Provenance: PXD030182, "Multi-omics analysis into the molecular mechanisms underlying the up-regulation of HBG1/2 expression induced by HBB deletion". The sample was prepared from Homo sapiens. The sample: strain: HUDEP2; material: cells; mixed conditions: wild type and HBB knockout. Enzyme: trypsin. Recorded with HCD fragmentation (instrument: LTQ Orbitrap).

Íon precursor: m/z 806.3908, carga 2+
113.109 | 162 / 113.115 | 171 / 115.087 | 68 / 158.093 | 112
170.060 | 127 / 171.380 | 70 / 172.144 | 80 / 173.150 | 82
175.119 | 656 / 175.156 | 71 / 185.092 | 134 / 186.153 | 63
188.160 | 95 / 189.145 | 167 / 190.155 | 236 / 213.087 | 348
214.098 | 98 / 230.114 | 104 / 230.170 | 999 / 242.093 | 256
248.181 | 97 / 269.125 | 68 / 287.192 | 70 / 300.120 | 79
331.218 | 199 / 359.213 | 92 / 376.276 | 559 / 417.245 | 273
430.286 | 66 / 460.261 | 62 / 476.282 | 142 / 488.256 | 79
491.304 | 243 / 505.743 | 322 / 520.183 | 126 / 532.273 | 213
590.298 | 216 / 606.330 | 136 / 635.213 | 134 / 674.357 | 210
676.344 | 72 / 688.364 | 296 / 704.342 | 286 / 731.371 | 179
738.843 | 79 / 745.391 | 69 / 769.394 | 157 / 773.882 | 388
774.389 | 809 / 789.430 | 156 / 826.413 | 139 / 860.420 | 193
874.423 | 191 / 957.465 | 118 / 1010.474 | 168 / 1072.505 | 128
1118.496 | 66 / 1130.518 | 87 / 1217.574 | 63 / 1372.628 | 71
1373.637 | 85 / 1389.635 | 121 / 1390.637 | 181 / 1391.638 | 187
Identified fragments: 175.12: y1, 476.28: y4, 331.22: b1, 430.29: b2, 674.36: b4, 745.39: b5, 860.42: b6, 158.09: y1-NH3, 688.36: y6-CH4SO, 874.42: y8-CH4SO, 1072.51: b8-CH4SO, 1118.50: b8-H2O, 774.39: precursor-CH4SO²⁺, 230.17: intact tag
Top hit: (tmt)-TVEDADM(ox)ELTSR
How sure: 0.90
Next best: nothing close
Formula: C62[13C]4H111N16[15N]O27S
Calculated mass: 1610.7661 Da
Error: +0.6 ppm
Share of listed intensity explained: 35%
Bond coverage: 7 of 11
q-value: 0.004
Organism: Homo sapiens
Neutral mass: 1610.767 Da